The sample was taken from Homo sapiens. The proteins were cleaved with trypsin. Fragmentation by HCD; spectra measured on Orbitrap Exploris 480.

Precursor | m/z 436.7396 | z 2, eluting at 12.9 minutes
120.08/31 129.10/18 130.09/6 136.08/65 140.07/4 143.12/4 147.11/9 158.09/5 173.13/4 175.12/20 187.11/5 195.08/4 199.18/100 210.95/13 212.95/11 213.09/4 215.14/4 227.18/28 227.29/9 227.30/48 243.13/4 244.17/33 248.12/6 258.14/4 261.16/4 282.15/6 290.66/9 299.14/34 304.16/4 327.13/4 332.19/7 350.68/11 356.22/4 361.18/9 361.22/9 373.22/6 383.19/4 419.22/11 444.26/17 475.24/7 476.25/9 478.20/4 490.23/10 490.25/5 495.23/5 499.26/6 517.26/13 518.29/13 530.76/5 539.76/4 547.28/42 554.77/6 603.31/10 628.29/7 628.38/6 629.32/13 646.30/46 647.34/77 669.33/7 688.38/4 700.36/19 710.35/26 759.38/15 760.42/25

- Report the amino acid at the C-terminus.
  Lysine, written K.

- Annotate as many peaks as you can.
  129.10: y1-H2O+ | 130.09: y1-NH3+ | 147.11: y1+ | 199.18: a2+ | 227.18: b2+ | 244.17: y2+ | 356.22: b3+ | 517.26: y5+ | 628.29: y6-H2O+ | 646.30: y6+ | 759.38: y7+

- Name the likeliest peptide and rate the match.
  LLESGEPK
Estimated confidence: 99%
Another precursor seems to contribute: IIEVSGQK [z=2] - 332.19: y3+ | 419.22: y4+ | 518.29: y5+ | 647.34: y6+ | 760.42: y7+